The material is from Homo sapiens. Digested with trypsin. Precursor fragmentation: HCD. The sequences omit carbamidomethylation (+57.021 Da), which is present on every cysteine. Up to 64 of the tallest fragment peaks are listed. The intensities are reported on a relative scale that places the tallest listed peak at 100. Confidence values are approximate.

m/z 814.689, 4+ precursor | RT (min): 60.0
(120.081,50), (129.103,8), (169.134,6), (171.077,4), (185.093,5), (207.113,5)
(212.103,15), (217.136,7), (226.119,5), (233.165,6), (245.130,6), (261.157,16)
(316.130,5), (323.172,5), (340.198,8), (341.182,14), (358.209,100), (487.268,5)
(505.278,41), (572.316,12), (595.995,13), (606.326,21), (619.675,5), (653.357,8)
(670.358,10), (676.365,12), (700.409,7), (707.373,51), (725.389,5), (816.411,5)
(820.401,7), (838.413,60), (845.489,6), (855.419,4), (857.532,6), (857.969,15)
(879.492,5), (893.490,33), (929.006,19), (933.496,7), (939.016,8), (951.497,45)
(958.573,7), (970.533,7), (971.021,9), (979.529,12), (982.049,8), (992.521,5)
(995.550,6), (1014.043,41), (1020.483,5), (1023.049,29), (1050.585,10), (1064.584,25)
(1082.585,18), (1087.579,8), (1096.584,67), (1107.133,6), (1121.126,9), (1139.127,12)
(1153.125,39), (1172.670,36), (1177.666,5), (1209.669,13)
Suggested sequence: ISDIRLFIVDARPAM[Oxidation]AATSFILMTTFPNK, probability 99%
Formula: C148H239N37O41S2
Theoretical neutral mass: 3254.7196 Da
Explained intensity: 83%
Backbone bonds with an ion: 17 of 28
Protein: NSFL1 cofactor p47 (NSFL1C, Q9UNZ2)
Residues: 318-346
Taxon: Homo sapiens
Neutral mass: 3254.727 Da
Stretches of unproven order: I1-F7, V9-D10, A11-R12, P13-M15, N28-K29
Annotation: 120.081 imm F | 129.103 y1-H2O | 212.103 int. PN | 217.136 int. LM-CO | 245.130 int. LM | 261.157 y2 | 316.130 int. PAM[Oxidation] | 340.198 y3-H2O | 341.182 y3-NH3 | 358.209 y3 | 487.268 y4-H2O | 505.278 y4 | 572.316 b15 3+ | 595.995 b16 3+ | 606.326 y5 | 619.675 b17 3+ | 653.357 b18 3+ | 700.409 b12 2+ | 707.373 y6 | 820.401 y7-H2O | 838.413 y7 | 845.489 b7 | 857.969 b15 2+ | 893.490 b16 2+ | 929.006 b17 2+ | 933.496 y8-H2O | 951.497 y8 | 958.573 b8 | 970.533 b18-H2O 2+ | 971.021 b18-NH3 2+ | 979.529 b18 2+ | 1014.043 b19-H2O 2+ | 1023.049 b19 2+ | 1064.584 y9 | 1087.579 b20-H2O 2+ | 1096.584 b20 2+ | 1153.125 b21 2+ | 1172.670 b10 | 1209.669 b22 2+